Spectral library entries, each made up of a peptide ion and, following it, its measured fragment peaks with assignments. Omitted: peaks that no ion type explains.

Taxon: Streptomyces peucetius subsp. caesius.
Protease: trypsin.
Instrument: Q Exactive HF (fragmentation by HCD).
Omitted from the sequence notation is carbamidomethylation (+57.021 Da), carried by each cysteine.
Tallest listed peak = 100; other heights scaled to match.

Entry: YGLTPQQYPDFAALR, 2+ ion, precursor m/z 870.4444
120.081 33 imm F
136.076 38 imm Y
143.118 14 internal GL-CO
158.093 5 y1-NH3
171.113 21 internal GL
175.119 47 y1
187.144 8 internal LT-CO
193.098 7 a2
197.129 16 internal LT-H2O
198.125 8 internal PQ-CO
213.087 5 internal PD
215.139 20 internal LT
221.092 35 b2
226.119 48 internal PQ
254.150 11 internal GLT-H2O
257.124 8 internal QQ
272.160 15 internal GLT
288.204 6 y2
290.152 5 internal FAA
334.176 18 b3
354.177 30 internal PQQ
359.240 6 y3
395.218 5 y7++
417.217 12 b4-H2O
430.278 7 y4
435.228 12 b4
577.348 44 y5
595.801 7 y10-H2O++
644.821 11 y11-NH3++
653.336 19 y11++
692.368 6 y6
789.426 83 y7
952.489 46 y8
1062.533 8 y9-H2O
1063.530 13 y9-NH3
1080.549 35 y9
1191.585 10 y10-NH3
1208.599 11 y10
1305.660 100 y11
1406.700 6 y12
Probability correct: 99%

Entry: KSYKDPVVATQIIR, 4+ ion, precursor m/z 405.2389
112.088 8 imm R-NH3
136.075 12 imm Y
155.081 10 internal AT-H2O
158.093 14 y1-NH3
169.133 35 internal PV-CO
171.111 10 internal VA
173.092 10 internal AT
175.119 100 y1
197.128 28 internal PV
271.175 24 y2-NH3
288.203 92 y2
303.150 14 b5-NH3++
379.198 10 b3
401.287 89 y3
411.225 9 internal DPVV
494.223 12 internal SYKD
507.288 13 b4
512.320 51 y4-NH3
529.344 24 y4
604.309 11 b5-H2O
622.321 10 b5
818.433 18 b7
Probability correct: 99%